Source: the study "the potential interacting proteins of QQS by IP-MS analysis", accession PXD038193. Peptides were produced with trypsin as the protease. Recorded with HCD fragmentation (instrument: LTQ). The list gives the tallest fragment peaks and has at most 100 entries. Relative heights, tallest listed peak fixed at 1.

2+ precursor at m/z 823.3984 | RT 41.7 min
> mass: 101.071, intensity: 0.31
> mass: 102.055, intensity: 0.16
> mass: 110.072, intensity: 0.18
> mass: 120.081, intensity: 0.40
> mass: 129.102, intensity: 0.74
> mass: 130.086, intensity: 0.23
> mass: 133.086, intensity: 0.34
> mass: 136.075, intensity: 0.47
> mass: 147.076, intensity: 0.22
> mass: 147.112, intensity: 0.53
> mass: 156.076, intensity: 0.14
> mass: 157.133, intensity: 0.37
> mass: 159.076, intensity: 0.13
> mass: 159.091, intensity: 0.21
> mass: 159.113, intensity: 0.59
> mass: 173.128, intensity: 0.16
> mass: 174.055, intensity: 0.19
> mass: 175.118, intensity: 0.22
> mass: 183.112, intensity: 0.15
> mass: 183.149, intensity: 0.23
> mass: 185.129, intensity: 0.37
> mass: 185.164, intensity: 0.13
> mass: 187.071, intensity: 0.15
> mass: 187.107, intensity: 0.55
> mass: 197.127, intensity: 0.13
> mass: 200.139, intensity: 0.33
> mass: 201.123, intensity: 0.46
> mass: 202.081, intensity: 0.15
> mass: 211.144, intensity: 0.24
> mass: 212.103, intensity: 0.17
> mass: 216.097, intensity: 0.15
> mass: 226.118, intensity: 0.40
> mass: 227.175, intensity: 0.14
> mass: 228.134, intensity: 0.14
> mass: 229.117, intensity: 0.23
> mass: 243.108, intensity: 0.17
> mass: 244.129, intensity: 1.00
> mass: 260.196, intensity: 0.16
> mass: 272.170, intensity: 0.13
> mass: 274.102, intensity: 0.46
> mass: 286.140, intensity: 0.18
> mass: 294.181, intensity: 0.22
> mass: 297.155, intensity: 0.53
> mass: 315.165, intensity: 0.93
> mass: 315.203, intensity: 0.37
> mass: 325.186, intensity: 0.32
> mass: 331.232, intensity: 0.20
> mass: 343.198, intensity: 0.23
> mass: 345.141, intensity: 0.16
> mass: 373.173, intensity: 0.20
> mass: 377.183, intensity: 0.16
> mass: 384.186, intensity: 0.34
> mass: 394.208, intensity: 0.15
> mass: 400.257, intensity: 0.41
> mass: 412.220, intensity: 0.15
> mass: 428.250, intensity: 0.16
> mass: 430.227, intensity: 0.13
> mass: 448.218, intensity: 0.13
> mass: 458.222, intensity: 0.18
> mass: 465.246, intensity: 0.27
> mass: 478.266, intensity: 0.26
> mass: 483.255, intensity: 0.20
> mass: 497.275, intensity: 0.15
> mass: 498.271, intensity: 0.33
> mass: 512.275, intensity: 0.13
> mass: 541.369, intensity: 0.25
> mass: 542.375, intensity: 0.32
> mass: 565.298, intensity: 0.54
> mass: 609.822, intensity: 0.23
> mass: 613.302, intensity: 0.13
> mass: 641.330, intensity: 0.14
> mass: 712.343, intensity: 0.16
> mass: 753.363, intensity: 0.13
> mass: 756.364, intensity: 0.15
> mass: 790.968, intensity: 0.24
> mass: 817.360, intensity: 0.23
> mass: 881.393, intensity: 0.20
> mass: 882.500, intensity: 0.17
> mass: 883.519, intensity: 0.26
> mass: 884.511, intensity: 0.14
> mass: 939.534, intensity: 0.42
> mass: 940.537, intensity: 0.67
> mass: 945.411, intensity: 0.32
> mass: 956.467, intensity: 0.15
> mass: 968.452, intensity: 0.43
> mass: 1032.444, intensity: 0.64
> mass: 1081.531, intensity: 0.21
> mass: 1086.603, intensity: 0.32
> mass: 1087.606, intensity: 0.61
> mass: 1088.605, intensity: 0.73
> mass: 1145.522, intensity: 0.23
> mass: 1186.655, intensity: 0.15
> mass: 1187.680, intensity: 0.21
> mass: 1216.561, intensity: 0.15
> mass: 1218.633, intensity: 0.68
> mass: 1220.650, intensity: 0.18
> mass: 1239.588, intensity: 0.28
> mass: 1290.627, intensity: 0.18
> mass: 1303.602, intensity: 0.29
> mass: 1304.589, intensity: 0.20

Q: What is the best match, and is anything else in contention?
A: SVGVSAISGAGM[+15.9949]DGFFK
Reliability: high, 99%

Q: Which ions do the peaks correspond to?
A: imm(F) at 120.081; y1-H2O at 129.102; y1-NH3 at 130.086; y1 at 147.112; a2 at 159.113; b2 at 187.107; int. SGA at 216.097; b3-H2O at 226.118; b3 at 244.129; y2 at 294.181; int. GVSA at 315.165; a4 at 315.203; b4-H2O at 325.186; b4 at 343.198; b5-H2O at 412.220; b5 at 430.227; b6-H2O at 483.255; y4 at 498.271; y5 at 613.302; y7 at 817.360; y9 at 945.411; y10-CH4SO at 968.452; y10 at 1032.444; y11-CH4SO at 1081.531; y11 at 1145.522; y12 at 1216.561; y13 at 1303.602